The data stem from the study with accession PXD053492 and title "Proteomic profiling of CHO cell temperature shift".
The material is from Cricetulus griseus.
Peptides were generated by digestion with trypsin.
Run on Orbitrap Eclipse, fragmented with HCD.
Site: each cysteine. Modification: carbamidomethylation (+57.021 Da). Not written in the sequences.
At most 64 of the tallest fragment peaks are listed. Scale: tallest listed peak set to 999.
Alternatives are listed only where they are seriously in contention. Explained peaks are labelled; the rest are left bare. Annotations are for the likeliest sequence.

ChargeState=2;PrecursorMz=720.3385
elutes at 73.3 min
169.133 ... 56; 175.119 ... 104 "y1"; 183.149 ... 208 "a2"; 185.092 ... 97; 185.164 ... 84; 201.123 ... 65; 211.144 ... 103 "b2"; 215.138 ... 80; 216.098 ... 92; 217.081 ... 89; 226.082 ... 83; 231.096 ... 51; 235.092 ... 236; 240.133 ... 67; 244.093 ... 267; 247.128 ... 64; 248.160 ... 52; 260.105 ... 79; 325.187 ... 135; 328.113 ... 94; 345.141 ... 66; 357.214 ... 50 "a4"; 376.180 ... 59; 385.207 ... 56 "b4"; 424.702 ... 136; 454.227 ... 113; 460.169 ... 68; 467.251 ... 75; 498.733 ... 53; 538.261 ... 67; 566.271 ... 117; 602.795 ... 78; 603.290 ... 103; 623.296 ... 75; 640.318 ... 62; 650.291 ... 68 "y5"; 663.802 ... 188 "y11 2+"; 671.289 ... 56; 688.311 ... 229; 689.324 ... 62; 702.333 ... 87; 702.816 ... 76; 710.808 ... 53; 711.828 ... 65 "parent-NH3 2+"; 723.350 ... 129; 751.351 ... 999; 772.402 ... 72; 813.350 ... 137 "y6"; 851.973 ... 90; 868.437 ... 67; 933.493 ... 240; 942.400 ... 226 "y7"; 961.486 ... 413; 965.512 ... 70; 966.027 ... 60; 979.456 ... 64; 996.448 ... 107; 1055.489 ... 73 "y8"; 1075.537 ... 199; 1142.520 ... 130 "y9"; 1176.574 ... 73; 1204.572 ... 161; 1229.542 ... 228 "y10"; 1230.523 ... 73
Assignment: LPSSIEYSDLCR (confidence 90%)
Modified residues: only the fixed ones
Monoisotopic mass: 1438.6762 Da
Matched intensity: 21%
Cleavages seen: 8 of 11
Order not fixed by the main ion series: S8-C11